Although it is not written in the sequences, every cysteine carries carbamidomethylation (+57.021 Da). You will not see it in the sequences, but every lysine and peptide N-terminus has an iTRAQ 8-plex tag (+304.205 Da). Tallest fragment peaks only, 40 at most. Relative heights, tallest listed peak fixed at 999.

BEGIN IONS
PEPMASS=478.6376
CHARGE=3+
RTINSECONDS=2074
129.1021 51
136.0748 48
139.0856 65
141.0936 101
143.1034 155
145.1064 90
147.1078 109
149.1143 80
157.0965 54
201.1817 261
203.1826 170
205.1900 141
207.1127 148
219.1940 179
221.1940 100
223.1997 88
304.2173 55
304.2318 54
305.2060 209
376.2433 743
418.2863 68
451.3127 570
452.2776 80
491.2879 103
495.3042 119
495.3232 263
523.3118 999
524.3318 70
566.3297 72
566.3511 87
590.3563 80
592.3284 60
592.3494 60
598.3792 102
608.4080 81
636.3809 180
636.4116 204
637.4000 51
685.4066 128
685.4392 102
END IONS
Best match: AFIISFK
Confidence in the match: 99%
Modifications: only the fixed ones
Formula: C56[13C]14H112N14[15N]2O15
Theoretical neutral mass: 1432.8903 Da
Explained intensity: 45%
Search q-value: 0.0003
Protein's organism: Felis catus
Marked peaks: 376.2433: b1 | 451.3127: y1 | 495.3232: a2 | 523.3118: b2 | 598.3792: y2 | 608.4080: a3 | 685.4066: y3

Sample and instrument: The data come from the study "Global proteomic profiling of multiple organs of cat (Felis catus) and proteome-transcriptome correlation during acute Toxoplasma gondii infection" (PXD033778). The origin of the sample is Felis catus. The enzyme used for digestion was trypsin. Tandem mass spectra were obtained on TripleTOF 5600.